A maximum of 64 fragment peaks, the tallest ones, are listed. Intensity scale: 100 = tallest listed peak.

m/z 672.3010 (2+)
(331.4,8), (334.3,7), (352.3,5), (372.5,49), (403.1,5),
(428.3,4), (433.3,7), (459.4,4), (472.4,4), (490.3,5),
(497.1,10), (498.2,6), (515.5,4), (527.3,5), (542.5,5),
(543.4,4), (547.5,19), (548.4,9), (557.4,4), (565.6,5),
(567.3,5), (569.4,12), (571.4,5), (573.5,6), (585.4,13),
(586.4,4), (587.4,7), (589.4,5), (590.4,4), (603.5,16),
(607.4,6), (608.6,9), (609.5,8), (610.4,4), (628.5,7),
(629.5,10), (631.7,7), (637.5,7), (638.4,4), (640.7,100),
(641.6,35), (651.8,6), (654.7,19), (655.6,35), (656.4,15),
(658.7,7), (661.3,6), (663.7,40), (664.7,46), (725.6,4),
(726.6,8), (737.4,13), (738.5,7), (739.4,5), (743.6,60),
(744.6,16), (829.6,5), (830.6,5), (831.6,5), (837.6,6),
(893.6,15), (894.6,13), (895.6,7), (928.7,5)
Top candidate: SYTVGVMM(ox)M(ox)HR (tentative, 55%) / SYTVGVM(ox)MM(ox)HR (speculative, 35%) / SYTVGVM(ox)M(ox)MHR (speculative, 5%)
Same sequence; the site is what is uncertain.
Source protein: Serpin H1 (SERPINH1, P50454)
Location: 229-239
Protein's organism: Homo sapiens
Interpreted peaks for the first candidate:
ion	m/z
precursor-H2O++	663.7
y9++	547.5
y7	893.6
b10++	585.4
y5	737.4
y8++	497.1
b4-H2O	433.3
b6	607.4
b5-H2O	490.3
y3	459.4

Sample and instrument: Organism(s): Homo sapiens. Recorded for this sample: material: carotid atherosclerotic plaque tissue; clinical group: carotid atherosclerosis; method: SDS-PAGE in-gel tryptic digest, label-free LC-MS/MS; fraction: gel band 11. Digested with trypsin. The fragmentation method was CID. Fragment tolerance: 0.5 m/z.